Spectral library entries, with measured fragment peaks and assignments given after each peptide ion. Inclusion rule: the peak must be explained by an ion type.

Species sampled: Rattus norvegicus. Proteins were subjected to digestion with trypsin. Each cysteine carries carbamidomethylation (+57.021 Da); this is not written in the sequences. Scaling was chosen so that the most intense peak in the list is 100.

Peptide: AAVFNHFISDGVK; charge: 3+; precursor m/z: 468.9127
(110.071 93) [imm. H]
(115.087 100) [a2]
(120.081 94) [imm. F]
(129.102 67) [y1-H2O]
(130.086 68) [y1-NH3]
(143.081 46) [b2]
(143.117 28) [internal AV-CO]
(147.112 76) [y1]
(171.112 16) [internal AV]
(201.123 5) [internal IS]
(219.148 20) [internal VF-CO]
(224.114 7) [internal NH-CO]
(246.180 7) [y2]
(247.143 7) [internal VF]
(252.108 21) [internal NH]
(257.139 10) [internal HF-CO]
(260.087 10) [internal SDG]
(262.118 6) [internal FN]
(285.133 13) [internal HF]
(303.202 37) [y3]
(359.155 6) [internal SDGV]
(399.176 26) [internal FNH]
(418.228 6) [y4]
(451.739 16) [y8^2]
(498.244 6) [internal VFNH]
(505.260 22) [y5]
(508.760 5) [y9^2]
(546.244 6) [internal FNHF]
(573.783 5) [y10-NH3^2]
(582.296 5) [y10^2]
(618.344 20) [y6]
(765.411 29) [y7]
(902.469 9) [y8]
Conf.: 0.99

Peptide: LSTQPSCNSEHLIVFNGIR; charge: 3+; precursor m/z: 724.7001
(101.071 64) [imm. Q]
(102.055 20) [imm. E]
(110.071 100) [imm. H]
(120.081 73) [imm. F]
(133.043 24) [imm. C(cam)]
(158.092 13) [y1-NH3]
(173.128 52) [a2]
(175.118 58) [y1]
(183.112 19) [b2-H2O]
(185.091 18) [internal PS]
(201.123 50) [b2]
(212.102 42) [internal TQ-H2O]
(230.113 29) [internal TQ]
(275.080 8) [internal CN]
(284.159 28) [b3-H2O]
(345.223 9) [y3]
(442.239 14) [y4-NH3]
(606.335 37) [y5]
(705.400 59) [y6]
(779.885 11) [y13^2]
(818.485 64) [y7]
(823.405 15) [y14^2]
(823.906 16) [y14^2 isotope]
(871.931 48) [y15^2]
(931.565 46) [y8]
(1068.626 36) [y9]
(1197.665 17) [y10]
Conf.: 0.99

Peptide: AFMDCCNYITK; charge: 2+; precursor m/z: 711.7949
(104.053 22) [imm. M]
(120.081 100) [imm. F]
(129.102 11) [y1-H2O]
(130.086 7) [y1-NH3]
(133.043 9) [imm. C(cam)]
(136.075 4) [imm. Y]
(147.112 11) [y1]
(191.117 71) [a2]
(215.139 2) [internal IT]
(219.079 2) [internal MD-CO]
(219.112 27) [b2]
(230.149 3) [y2-H2O]
(247.074 4) [internal MD]
(248.069 1) [internal DC-CO]
(248.160 18) [y2]
(250.117 2) [internal NY-CO]
(275.080 7) [internal CN]
(276.064 6) [internal DC]
(278.113 3) [internal NY]
(321.067 4) [internal CC]
(361.243 5) [y3]
(391.196 2) [internal NYI]
(394.142 1) [internal FMD]
(407.103 3) [internal MDC]
(435.110 6) [internal CCN]
(436.093 3) [internal DCC]
(438.143 8) [internal CNY]
(479.708 1) [y7^2]
(524.306 5) [y4]
(550.136 4) [internal DCCN]
(598.173 6) [internal CCNY]
(638.348 3) [y5]
(798.379 5) [y6]
(958.408 6) [y7]
(1073.436 9) [y8]
(1204.477 4) [y9]
Conf.: 0.99